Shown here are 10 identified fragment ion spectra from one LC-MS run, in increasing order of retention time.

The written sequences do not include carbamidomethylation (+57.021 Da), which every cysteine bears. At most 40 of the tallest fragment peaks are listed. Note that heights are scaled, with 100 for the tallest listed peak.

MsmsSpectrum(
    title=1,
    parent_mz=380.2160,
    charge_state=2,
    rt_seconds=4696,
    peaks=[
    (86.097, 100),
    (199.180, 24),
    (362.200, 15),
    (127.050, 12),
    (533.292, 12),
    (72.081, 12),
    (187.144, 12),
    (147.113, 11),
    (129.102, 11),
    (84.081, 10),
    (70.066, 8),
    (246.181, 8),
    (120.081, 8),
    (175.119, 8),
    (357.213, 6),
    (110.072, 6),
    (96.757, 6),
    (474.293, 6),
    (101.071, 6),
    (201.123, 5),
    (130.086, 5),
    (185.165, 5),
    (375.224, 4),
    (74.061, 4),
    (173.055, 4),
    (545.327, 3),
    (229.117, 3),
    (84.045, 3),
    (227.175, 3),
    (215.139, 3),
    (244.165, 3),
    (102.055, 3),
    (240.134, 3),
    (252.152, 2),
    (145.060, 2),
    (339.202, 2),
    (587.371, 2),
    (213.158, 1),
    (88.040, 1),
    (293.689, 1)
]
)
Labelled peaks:
- y1 +K, 147.11
- y2 +V, 246.18
- y3 +E, 375.22
- y4 +V, 474.29
- y5 +L, 587.37
- b2 +GD, 173.06
- y1-H2O, 129.10
- y1-NH3, 130.09
- y3-H2O, 357.21
- a2, 145.06
- int. LV-CO, 185.17
- int. DL-CO, 201.12
- int. LV, 213.16
- int. DL, 229.12
- imm V, 72.08
- imm E-H2O, 84.05
- imm K-NH3, 84.08
- imm L/I, 86.10
- imm D, 88.04
- imm E, 102.06
Best candidate: GDLVEVK (99%)
Calculated monoisotopic mass: 758.4174 Da; Residues the ladder does not order: G1-D2

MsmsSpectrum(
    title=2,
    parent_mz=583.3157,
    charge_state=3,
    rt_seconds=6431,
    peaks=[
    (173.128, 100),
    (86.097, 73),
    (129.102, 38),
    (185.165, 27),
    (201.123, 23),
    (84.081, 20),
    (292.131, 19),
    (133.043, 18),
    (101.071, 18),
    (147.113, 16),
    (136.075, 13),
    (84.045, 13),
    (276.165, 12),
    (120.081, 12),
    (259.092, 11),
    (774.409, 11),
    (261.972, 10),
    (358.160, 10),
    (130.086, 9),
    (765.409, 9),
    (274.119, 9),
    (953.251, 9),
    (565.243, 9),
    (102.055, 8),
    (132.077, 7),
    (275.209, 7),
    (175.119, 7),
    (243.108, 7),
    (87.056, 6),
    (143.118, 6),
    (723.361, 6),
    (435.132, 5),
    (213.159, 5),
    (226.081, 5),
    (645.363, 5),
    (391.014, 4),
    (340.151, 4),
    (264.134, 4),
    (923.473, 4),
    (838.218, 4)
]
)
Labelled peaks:
- y1 +K, 147.11
- y2 +K, 275.21
- y11²⁺, 645.36
- y13²⁺ +EE, 774.41
- b2 +TV, 201.12
- y1-H2O, 129.10
- y1-NH3, 130.09
- y13-H2O²⁺, 765.41
- a2, 173.13
- int. VI-CO, 185.17
- int. VI, 213.16
- int. EE, 259.09
- int. VEE-H2O, 340.15
- int. VEE, 358.16
- imm E-H2O, 84.05
- imm K-NH3, 84.08
- imm L/I, 86.10
- imm E, 102.06
Best candidate: TVEEVIEDKTDTIKK (90%)
Calculated monoisotopic mass: 1746.9251 Da; Residues the ladder does not order: T1-V2, V5-I13

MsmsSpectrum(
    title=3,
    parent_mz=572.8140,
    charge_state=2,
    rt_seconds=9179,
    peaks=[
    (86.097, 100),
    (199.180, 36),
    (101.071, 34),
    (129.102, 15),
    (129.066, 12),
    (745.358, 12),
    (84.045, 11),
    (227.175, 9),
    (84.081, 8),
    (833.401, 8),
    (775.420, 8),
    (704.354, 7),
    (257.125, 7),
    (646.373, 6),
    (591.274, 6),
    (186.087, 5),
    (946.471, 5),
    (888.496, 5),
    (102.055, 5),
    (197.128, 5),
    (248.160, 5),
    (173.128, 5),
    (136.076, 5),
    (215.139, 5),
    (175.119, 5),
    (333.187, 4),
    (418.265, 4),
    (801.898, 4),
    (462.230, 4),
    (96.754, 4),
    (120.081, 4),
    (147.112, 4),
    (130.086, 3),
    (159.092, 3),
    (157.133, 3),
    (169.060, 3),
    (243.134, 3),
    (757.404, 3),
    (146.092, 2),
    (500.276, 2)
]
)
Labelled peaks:
- y1 +K, 147.11
- y2 +T, 248.16
- y4 +GI, 418.27
- y6 +LD, 646.37
- y7 +E, 775.42
- y8 +L, 888.50
- b2 +GA, 129.07
- b3 +Q, 257.13
- y1-H2O, 129.10
- y1-NH3, 130.09
- y7-H2O, 757.40
- y9-NH3²⁺, 500.28
- a2, 101.07
- int. IT-H2O, 197.13
- int. IT, 215.14
- int. LE, 243.13
- imm E-H2O, 84.05
- imm K-NH3, 84.08
- imm L/I, 86.10
- imm E, 102.06
Best candidate: GAQLELDGITK (99%)
Calculated monoisotopic mass: 1143.6136 Da; Residues the ladder does not order: G1-A2, L6-D7, G8-I9
Probable co-eluting peptide: ILGQDDKIELEETGR/3 at m/z 572.63, with y1 175.12, b2 227.18, y3 333.19, y4 462.23, y5 591.27, y6 704.35, y7 833.40

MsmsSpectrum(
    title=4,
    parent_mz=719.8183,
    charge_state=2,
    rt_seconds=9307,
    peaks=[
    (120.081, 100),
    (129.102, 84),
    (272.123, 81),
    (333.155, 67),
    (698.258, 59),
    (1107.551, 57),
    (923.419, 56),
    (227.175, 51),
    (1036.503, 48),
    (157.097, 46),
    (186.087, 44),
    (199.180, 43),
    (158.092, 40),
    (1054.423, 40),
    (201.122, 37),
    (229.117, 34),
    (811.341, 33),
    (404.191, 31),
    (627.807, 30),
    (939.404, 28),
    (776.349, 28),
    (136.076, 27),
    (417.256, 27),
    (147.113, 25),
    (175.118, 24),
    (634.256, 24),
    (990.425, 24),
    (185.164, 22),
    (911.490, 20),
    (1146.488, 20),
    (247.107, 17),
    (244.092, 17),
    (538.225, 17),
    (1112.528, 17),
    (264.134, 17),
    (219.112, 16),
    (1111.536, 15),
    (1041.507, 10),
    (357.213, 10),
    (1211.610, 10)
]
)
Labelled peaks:
- y1 +R, 175.12
- y4 +EM[Oxidation]S, 538.23
- y5 +C, 698.26
- y6 +L, 811.34
- y7 +Q, 939.40
- y8 +D, 1054.42
- b2 +GV, 157.10
- b3 +D, 272.12
- y1-NH3, 158.09
- y5-CH4SO, 634.26
- y8-CH4SO, 990.43
- a2, 129.10
Best candidate: GVDLDQLCEM[Oxidation]SR (99%)
Calculated monoisotopic mass: 1437.6228 Da; Residues the ladder does not order: G1-V2, E9-S11
Probable co-eluting peptide: NAFALFDEDGKGR/2 at m/z 720.35, with b2 186.09, b3 333.16, b4 404.19, y4 417.26, y7 776.35, y8 923.42, y9 1036.50

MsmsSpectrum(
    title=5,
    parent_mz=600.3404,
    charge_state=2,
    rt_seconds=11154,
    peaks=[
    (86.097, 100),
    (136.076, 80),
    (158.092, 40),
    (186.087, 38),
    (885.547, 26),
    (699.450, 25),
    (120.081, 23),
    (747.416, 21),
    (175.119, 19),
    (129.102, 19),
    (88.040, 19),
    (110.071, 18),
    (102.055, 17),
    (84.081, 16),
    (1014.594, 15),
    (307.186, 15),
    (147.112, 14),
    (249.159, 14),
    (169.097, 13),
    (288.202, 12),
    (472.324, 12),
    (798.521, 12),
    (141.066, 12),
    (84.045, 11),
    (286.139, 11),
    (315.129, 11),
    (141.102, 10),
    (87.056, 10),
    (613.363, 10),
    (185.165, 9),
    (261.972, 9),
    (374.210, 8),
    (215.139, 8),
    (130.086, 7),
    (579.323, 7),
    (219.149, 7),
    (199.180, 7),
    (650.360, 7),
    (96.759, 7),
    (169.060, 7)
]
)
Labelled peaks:
- y1 +R, 175.12
- y2 +L, 288.20
- y4 +AL, 472.32
- y6 +NL, 699.45
- y7 +V, 798.52
- y8 +S, 885.55
- y9 +E, 1014.59
- b2 +NA, 186.09
- b3 +E, 315.13
- b2-NH3, 169.06
- a1, 87.06
- a2, 158.09
- imm E-H2O, 84.05
- imm L/I, 86.10
- imm E, 102.06
Best candidate: NAESVNLALLR (99%)
Calculated monoisotopic mass: 1198.6670 Da; Residues the ladder does not order: N1-A2, N6-L7, A8-L9

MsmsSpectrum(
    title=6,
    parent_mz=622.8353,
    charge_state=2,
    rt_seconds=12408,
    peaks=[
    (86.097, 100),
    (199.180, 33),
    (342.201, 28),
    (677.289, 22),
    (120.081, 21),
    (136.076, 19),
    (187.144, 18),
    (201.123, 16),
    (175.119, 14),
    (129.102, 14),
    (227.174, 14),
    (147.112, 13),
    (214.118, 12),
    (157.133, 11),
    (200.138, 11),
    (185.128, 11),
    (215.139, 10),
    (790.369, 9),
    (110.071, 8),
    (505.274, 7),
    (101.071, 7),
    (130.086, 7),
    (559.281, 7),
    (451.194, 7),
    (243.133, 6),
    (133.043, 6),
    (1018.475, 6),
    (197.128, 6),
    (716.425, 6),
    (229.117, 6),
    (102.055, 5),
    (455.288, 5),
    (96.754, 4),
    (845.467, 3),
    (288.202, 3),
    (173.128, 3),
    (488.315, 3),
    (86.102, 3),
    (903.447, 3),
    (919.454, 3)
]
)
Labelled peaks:
- y1 +K, 147.11
- y4 +CGS, 451.19
- y6 +PE, 677.29
- y7 +L, 790.37
- y8 +I, 903.45
- y9 +D, 1018.48
- b2 +LL, 227.17
- b3 +D, 342.20
- b4 +I, 455.29
- y1-H2O, 129.10
- y1-NH3, 130.09
- a2, 199.18
- int. LD-CO, 201.12
- int. LD, 229.12
- imm L/I, 86.10
- imm E, 102.06
- imm C(cam), 133.04
Best candidate: LLDILPECGSK (90%)
Calculated monoisotopic mass: 1243.6482 Da; Residues the ladder does not order: P6-E7, C8-S10

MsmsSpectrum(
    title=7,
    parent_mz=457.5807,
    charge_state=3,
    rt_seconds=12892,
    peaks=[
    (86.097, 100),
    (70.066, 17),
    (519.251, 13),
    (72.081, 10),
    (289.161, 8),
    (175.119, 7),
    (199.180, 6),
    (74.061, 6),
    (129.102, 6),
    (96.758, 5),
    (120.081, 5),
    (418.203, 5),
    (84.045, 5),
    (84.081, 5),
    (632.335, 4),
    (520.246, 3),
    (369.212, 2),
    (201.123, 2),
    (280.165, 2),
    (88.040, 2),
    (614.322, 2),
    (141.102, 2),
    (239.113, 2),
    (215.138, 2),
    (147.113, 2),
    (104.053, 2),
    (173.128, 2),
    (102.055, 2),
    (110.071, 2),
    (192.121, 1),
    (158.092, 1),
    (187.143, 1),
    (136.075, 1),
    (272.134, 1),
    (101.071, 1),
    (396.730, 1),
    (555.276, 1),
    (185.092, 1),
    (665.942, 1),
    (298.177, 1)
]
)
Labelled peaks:
- y1 +R, 175.12
- y2 +N, 289.16
- y3 +E, 418.20
- y4 +T, 519.25
- y5 +L, 632.34
- b4, 369.21
- b6 +AD, 555.28
- y1-NH3, 158.09
- y2-NH3, 272.13
- y5-H2O, 614.32
- a2, 141.10
- int. SL-CO, 173.13
- int. PS, 185.09
- int. LT-CO, 187.14
- int. SL, 201.12
- int. LT, 215.14
- int. PSL-H2O, 280.17
- int. PSL, 298.18
- imm P, 70.07
- imm T, 74.06
- imm E-H2O, 84.05
- imm L/I, 86.10
- imm D, 88.04
- imm E, 102.06
Best candidate: APSLADALLTENR (99%)
Calculated monoisotopic mass: 1369.7201 Da; Residues the ladder does not order: A1-L4, A5-D6, A7-L8

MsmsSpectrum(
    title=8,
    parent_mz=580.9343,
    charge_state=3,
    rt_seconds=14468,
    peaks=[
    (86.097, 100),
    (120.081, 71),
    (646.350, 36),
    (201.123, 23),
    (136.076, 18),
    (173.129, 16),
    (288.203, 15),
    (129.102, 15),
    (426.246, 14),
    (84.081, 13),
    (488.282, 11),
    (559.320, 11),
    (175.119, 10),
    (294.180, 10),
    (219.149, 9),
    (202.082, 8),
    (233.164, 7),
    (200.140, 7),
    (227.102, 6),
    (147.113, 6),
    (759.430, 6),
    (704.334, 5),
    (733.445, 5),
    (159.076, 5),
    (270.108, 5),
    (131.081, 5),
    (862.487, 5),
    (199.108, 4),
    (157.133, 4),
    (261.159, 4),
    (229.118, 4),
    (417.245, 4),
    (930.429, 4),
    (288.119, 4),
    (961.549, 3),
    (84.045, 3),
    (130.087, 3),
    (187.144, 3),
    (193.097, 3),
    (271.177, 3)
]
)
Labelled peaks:
- y1 +R, 175.12
- y4 +GPP, 426.25
- y6 +YD, 704.33
- y8 +PE, 930.43
- b2 +SN, 202.08
- int. PE-CO, 199.11
- int. PE, 227.10
- int. DGP, 270.11
- imm E-H2O, 84.05
- imm L/I, 86.10
- imm F, 120.08
- imm Y, 136.08
Best candidate: SNIADYFPEYDGPPR (90%)
Calculated monoisotopic mass: 1739.7791 Da; Residues the ladder does not order: S1-N2, I3-F7, P8-E9, Y10-D11, G12-P14

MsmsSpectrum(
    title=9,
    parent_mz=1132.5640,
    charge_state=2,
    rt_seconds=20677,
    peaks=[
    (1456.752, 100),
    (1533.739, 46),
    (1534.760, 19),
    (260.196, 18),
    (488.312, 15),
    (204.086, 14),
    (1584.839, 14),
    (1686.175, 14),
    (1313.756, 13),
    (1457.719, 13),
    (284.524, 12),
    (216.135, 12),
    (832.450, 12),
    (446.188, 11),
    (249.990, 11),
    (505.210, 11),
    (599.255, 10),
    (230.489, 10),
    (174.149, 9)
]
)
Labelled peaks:
- y2 +LK, 260.20
- y4 +DL, 488.31
- y8, 832.45
- y14, 1456.75
- y15 +K, 1584.84
- b5, 446.19
- b15, 1533.74
- int. SK, 216.14
Best candidate: AESSAFSKPNAWGVTAGDDLLK (90%)
Calculated monoisotopic mass: 2263.1121 Da; Residues the ladder does not order: A1-A5, F6-S7, P9-V14, A16-D18, D19-L20, L21-K22

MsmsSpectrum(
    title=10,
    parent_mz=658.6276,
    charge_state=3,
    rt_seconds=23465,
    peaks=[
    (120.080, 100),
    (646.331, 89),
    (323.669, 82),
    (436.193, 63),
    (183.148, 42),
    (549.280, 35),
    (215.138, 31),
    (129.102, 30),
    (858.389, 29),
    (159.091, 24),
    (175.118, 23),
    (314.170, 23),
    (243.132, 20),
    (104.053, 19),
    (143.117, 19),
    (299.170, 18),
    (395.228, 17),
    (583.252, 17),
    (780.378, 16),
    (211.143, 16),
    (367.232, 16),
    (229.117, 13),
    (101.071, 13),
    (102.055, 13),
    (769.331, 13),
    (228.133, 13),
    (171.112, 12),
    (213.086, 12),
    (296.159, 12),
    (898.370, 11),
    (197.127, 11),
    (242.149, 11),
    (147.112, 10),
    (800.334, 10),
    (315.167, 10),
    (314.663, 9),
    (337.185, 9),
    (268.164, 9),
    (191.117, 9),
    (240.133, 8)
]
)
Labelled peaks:
- y1 +K, 147.11
- y4 +FCE, 583.25
- y5 +W, 769.33
- y6 +E, 898.37
- b7, 858.39
- y1-H2O, 129.10
- b3-NH3²⁺, 191.12
- imm Q, 101.07
- imm E, 102.06
- imm F, 120.08
- imm W, 159.09
Best candidate: LRQDETDFAEWFCEK (90%)
Calculated monoisotopic mass: 1972.8625 Da; Residues the ladder does not order: L1-D7, F8-A9, F12-E14
Probable co-eluting peptide: ELAVQLGMLDPDEKDSAGLPLTCR/4 at m/z 657.83, with y1 175.12, b2 243.13, b3 314.17, y3 436.19, y4 549.28, y5 646.33

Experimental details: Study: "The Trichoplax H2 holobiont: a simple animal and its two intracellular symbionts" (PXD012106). Species of origin: Trichoplax sp. H2. Sample conditions: material: whole animals. Protease for the digest: trypsin. Instrument = Q Exactive; fragmentation = HCD.